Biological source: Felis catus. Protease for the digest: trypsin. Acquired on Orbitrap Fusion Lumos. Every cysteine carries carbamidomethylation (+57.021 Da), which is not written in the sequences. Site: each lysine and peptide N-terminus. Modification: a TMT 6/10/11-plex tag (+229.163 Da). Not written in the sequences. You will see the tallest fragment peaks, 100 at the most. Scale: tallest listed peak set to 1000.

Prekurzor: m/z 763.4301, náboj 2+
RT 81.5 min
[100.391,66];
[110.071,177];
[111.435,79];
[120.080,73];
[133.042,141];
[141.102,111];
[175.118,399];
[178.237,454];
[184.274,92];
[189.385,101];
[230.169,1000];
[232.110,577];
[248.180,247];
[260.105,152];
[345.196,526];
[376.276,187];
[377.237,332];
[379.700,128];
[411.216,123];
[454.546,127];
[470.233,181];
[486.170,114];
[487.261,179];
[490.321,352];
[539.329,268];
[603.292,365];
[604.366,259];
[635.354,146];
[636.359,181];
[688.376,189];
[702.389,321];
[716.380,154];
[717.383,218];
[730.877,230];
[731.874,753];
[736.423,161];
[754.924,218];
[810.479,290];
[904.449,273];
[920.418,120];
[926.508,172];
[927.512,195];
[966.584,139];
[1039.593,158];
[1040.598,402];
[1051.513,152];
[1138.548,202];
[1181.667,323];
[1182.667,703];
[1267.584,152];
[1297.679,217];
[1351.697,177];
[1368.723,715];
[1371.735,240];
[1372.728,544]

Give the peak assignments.
y1 +R at 175.12; y4 +PSQ at 487.26; y7 +PIL at 810.48; y11 at 1181.67; b1 +D at 345.20; b4 +GSN at 603.29; b5 +L at 716.38; b7 +PI at 926.51; b8 +L at 1039.59; y4-NH3 at 470.23; a5 at 688.38; cleaved tag at 230.17; b7 iso1 at 927.51

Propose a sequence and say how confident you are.
1. DGSNLPILPSQR | 0.99

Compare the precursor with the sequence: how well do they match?
By calculation the m/z is 763.4304, which means an error of -0.4 ppm.

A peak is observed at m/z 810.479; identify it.
m/z 810.479 is assigned as y7, that is, the last 7 residues (PILPSQR), charge 1+.

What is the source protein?
C2 domain-containing protein (MYOF, A0ABI7XJ63), residues 1275 to 1286.